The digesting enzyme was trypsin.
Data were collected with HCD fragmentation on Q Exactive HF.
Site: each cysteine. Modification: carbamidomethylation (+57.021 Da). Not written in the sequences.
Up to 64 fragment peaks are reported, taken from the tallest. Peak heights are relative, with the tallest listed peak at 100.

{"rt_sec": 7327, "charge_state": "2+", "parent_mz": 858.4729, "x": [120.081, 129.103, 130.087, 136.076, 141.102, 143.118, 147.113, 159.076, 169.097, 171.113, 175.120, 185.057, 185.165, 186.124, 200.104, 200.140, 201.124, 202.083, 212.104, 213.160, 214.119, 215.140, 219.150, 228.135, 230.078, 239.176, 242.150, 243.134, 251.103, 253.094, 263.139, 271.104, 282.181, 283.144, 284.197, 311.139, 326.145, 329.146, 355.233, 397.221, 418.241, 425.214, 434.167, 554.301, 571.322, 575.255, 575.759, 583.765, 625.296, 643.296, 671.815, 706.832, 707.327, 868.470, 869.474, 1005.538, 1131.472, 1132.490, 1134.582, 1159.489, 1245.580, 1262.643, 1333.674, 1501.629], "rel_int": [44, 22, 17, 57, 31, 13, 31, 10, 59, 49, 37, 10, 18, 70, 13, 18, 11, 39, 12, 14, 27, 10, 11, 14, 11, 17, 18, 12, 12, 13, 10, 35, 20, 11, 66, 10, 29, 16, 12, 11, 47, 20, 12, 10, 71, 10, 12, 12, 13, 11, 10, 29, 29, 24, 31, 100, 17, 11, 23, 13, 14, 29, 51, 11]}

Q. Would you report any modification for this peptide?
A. Yes. Mods: deamidation on N12.

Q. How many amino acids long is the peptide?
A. 16 residues in total.

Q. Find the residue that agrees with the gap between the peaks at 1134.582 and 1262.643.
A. They sit 128.061 apart, and that matches glutamine (Q) (residue mass 128.059).

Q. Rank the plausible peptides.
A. VALVAQEPVLYN(+0.98)GSVR [0.95]

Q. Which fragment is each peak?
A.
y1 175.120
y4 418.241
y9 1005.538
y10 1134.582
y11 1262.643
y12 1333.674
b2 171.113
b3 284.197
a2 143.118
internal AQE 329.146
internal ALVA 355.233
imm Y 136.076